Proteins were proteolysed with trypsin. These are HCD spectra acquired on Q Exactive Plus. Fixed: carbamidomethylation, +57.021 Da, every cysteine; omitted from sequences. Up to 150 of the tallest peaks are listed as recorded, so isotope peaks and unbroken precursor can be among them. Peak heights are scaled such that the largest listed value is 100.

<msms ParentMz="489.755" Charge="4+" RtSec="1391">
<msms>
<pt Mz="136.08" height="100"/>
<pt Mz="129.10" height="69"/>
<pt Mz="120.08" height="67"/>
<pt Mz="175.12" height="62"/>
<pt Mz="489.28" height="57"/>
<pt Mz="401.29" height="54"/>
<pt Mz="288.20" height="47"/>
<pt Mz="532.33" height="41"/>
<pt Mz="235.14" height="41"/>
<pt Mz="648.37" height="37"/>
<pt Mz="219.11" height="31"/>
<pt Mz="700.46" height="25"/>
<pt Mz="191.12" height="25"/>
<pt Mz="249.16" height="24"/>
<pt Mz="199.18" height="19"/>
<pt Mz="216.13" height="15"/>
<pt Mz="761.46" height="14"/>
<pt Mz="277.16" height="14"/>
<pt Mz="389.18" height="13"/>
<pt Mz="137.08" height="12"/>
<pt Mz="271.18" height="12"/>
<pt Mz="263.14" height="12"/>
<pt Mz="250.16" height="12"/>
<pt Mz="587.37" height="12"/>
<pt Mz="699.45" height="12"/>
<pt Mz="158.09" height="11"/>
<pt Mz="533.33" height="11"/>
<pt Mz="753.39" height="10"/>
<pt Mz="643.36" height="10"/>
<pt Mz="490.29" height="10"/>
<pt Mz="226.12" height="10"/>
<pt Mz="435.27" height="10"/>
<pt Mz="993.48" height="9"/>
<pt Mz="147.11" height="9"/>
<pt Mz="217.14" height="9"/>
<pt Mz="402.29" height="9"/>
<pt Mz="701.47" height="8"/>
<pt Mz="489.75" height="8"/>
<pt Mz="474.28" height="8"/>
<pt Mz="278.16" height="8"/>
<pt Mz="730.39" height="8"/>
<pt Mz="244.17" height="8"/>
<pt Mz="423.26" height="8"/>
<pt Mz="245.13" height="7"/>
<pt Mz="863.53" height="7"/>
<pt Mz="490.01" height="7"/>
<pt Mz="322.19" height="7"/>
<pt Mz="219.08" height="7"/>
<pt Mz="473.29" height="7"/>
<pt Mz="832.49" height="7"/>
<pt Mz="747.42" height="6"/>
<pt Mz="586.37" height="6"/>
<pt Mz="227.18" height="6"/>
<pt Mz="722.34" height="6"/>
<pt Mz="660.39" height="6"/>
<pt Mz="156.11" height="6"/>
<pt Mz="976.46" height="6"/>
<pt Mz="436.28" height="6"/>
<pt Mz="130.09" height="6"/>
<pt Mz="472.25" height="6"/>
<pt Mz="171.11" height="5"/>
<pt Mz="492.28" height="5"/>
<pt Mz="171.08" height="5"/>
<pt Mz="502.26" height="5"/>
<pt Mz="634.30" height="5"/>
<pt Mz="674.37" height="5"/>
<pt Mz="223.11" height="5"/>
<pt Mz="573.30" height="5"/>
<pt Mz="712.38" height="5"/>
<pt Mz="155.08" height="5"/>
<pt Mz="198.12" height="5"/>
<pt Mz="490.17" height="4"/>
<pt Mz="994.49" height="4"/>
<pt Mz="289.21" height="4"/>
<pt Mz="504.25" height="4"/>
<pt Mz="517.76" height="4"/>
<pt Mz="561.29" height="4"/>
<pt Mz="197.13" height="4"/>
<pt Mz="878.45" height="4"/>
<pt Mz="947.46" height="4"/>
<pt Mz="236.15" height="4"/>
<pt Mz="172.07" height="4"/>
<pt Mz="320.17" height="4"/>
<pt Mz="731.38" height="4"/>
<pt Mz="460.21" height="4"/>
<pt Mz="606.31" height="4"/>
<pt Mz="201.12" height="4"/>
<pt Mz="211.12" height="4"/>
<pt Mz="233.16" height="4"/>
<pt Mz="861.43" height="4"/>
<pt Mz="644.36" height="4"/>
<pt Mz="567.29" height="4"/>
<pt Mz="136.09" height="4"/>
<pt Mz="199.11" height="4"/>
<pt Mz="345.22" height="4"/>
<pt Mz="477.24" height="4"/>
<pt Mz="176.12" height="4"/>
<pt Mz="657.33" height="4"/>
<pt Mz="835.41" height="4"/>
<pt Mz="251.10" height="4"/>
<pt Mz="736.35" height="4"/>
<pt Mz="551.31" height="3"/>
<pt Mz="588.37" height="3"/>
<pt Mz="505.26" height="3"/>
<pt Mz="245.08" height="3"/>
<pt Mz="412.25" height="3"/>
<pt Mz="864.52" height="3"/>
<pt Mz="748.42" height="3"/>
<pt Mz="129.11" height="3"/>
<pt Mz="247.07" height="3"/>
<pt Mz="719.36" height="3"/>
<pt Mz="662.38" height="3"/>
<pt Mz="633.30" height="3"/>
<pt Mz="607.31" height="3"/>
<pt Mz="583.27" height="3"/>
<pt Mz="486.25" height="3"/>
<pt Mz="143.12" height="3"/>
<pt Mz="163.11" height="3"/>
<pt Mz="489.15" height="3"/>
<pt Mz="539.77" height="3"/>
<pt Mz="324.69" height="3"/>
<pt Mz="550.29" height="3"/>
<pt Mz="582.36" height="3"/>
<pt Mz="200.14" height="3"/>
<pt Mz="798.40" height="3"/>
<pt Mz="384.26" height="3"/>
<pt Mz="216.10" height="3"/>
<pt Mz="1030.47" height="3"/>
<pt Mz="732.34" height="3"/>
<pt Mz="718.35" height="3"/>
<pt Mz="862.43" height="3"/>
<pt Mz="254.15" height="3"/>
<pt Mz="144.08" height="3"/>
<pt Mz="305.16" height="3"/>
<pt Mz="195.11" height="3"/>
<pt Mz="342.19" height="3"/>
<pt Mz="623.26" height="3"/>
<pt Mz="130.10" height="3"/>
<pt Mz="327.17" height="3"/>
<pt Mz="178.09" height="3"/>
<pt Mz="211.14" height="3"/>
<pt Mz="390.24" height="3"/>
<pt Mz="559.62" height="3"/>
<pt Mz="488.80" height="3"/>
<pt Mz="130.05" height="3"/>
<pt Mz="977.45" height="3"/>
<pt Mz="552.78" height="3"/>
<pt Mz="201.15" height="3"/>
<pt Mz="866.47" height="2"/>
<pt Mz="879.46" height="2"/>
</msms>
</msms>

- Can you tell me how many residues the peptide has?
  Peptide length = 16 residues.

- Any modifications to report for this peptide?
  No, none.

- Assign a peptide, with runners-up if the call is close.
  VYSKEDLKDMSQMILR (0.99)

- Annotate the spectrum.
  136.08 Y immonium | 137.08 Y immonium isotope | 158.09 y_1-NH3+ | 175.12 y_1+ | 176.12 y_1+ isotope | 198.12 internal SK-H2O | 199.18 internal IL-CO | 201.15 y_3++ | 216.10 internal SQ | 216.13 internal SK | 219.08 internal MS | 223.11 internal YS-CO | 227.18 internal IL | 235.14 a_2+ | 236.15 a_2+ isotope | 245.08 internal ED | 245.13 b_2-H2O+ | 247.07 internal DM | 251.10 internal YS | 263.14 b_2+ | 271.18 y_2-NH3+ | 288.20 y_2+ | 289.21 y_2+ isotope | 322.19 y_5-NH3++ | 384.26 y_3-NH3+ | 401.29 y_3+ | 402.29 y_3+ isotope | 460.21 internal SKED | 489.75 prec++++ | 490.01 prec++++ isotope | 532.33 y_4+ | 533.33 y_4+ isotope | 539.77 b_9++ | 552.78 y_9-NH3++ | 561.29 y_9++ | 607.31 b_5+ | 643.36 y_5-NH3+ | 660.39 y_5+ | 722.34 b_6+ | 730.39 y_6-NH3+ | 747.42 y_6+ | 748.42 y_6+ isotope | 835.41 b_7+ | 861.43 y_7-NH3+ | 862.43 y_7-NH3+ isotope | 878.45 y_7+ | 879.46 y_7+ isotope | 976.46 y_8-NH3+ | 993.48 y_8+ | 994.49 y_8+ isotope
Further peaks fit a co-eluting peptide: FALPQYLK (2+, m/z 490.29): 147.11 y_1+ | 219.11 b_2+ | 423.26 y_3+ | 648.37 y_5+ | 761.46 y_6+ | 832.49 y_7+